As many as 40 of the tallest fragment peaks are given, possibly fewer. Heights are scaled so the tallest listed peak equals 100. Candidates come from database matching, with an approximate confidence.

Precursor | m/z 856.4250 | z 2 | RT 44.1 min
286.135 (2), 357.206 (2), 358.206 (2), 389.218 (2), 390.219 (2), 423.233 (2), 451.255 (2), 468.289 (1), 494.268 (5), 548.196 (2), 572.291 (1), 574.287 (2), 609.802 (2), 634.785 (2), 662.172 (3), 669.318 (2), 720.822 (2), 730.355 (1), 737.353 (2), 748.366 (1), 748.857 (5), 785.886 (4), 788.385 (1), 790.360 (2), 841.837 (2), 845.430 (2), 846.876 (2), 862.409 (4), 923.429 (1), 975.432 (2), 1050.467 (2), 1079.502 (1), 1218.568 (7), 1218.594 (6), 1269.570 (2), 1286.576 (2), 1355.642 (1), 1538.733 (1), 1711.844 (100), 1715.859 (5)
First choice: AAITHPAFDEAENAVR
Confidence in the match: strong, 90%
Lower-ranked matches: none close
Explained intensity: 11%
Cleavages seen: 4 of 15
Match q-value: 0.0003
Protein's organism: Flavobacterium johnsoniae
Measured neutral mass: 1710.835 Da
Peak assignments: 1218.568 = y11; 494.268 = b5; 609.802 = y11++; 669.318 = y12-H2O++; 1050.467 = y9; 357.206 = b4; 788.385 = y7; 1355.642 = y12

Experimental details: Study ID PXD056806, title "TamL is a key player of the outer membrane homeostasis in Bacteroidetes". This sample is of Flavobacterium johnsoniae origin. The sample: medium: CYE medium. Proteins were proteolysed with trypsin. Analysis was carried out on timsTOF Pro.